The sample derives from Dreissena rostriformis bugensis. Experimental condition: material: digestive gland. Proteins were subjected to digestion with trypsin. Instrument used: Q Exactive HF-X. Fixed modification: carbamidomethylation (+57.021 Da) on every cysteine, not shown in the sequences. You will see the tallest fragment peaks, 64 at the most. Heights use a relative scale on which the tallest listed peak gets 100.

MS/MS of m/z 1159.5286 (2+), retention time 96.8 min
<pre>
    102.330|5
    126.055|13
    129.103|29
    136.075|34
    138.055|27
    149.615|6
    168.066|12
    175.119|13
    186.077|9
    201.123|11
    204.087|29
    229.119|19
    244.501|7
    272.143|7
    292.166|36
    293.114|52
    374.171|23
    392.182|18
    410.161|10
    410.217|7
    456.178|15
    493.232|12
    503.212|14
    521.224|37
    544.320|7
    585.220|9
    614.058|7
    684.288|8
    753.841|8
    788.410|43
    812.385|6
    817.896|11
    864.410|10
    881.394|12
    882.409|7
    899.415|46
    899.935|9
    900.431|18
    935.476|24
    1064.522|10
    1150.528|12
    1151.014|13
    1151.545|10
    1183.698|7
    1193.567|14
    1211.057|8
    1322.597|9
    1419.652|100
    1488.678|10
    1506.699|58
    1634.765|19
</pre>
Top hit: EVYEYKSPEEEFPSGMLQR
How sure: 90%
Modified residues: none; Formula: C103H152N24O35S; Mass error: -6.3 ppm; Intensity explained: 73%; Cleavages seen: 12 of 18; From protein: Rho GDP-dissociation inhibitor (DPMN_025019, A0A9D4LPZ7)
Ion assignments:
m/z 136.075: imm(Y)
m/z 175.119: y(1)
m/z 201.123: a(2)
m/z 229.119: b(2)
m/z 292.166: YK internal
m/z 293.114: YE internal
m/z 374.171: b(3)-H2O
m/z 392.182: b(3)
m/z 456.178: YEY internal
m/z 493.232: a(4)
m/z 503.212: b(4)-H2O
m/z 521.224: b(4)
m/z 684.288: b(5)
m/z 753.841: y(13)++
m/z 788.410: y(7)
m/z 812.385: b(6)
m/z 817.896: y(14)++
m/z 881.394: b(7)-H2O
m/z 899.415: b(7)
m/z 935.476: y(8)
m/z 1064.522: y(9)
m/z 1150.528: p-H2O++
m/z 1151.014: p-NH3++
m/z 1193.567: y(10)
m/z 1322.597: y(11)
m/z 1419.652: y(12)
m/z 1488.678: y(13)-H2O
m/z 1506.699: y(13)
m/z 1634.765: y(14)